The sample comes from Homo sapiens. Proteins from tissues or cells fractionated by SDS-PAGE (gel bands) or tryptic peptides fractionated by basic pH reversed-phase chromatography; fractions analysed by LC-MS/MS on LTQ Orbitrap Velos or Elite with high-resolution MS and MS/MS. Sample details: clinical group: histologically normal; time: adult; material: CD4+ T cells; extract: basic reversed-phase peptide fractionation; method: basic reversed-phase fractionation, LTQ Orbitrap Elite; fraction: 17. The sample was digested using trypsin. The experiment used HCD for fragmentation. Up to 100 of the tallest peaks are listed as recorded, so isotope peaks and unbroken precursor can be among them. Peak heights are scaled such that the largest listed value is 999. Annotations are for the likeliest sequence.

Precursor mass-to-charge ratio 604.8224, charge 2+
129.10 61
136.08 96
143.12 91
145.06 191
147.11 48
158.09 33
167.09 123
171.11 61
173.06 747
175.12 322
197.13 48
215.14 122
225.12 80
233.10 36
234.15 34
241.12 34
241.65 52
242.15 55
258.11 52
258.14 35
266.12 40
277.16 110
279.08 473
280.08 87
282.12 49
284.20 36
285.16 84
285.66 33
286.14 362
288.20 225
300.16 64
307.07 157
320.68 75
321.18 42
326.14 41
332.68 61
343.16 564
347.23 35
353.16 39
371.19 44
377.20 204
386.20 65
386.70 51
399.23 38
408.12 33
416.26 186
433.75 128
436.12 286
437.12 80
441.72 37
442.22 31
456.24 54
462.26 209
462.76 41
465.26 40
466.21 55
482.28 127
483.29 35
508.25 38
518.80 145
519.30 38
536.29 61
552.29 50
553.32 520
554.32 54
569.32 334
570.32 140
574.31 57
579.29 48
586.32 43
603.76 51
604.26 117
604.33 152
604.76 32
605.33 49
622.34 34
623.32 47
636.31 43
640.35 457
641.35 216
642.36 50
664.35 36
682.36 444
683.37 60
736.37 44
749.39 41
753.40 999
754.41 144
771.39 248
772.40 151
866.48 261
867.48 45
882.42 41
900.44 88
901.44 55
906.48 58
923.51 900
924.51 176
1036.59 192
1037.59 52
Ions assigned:
175.12  y1 +R
288.20  y2 +L
416.26  y3 +Q
553.32  y4 +H
682.36  y5 +E
753.40  y6 +A
377.20  y6++
866.48  y7 +L
433.75  y7++
923.51  y8 +G
462.26  y8++
1036.59  y9 +L
518.80  y9++
173.06  b1 +(carb)-E
286.14  b2 +L
343.16  b3 +G
456.24  b4 +L
158.09  y1-NH3
399.23  y3-NH3
536.29  y4-NH3
664.35  y5-H2O
332.68  y5-H2O++
736.37  y6-NH3
906.48  y8-NH3
145.06  a1
258.14  a2
143.12  int(LG-CO)
171.11  int(LG)
242.15  int(QL)
266.12  int(HQ)
284.20  int(LGL)
371.19  int(GLAE)
466.21  int(AEHQ)
508.25  int(EHQL)
462.76  y8++ isotope
519.30  y9++ isotope
554.32  y4 isotope
683.37  y5 isotope
754.41  y6 isotope
867.48  y7 isotope
924.51  y8 isotope
1037.59  y9 isotope
ID: (carb)-ELGLAEHQLR, 99%
Mods: carbamylation on the N-terminus; Calculated monoisotopic mass: 1207.6309 Da; Precursor mass error: -0.6 ppm; Share of listed intensity explained: 60%; Cleavages seen: 9 of 9; Source protein: Integrator complex subunit 11 (INTS11, Q5TA45); Protein positions: 501-510; Neutral mass: 1207.630 Da; Residues the ladder does not order: none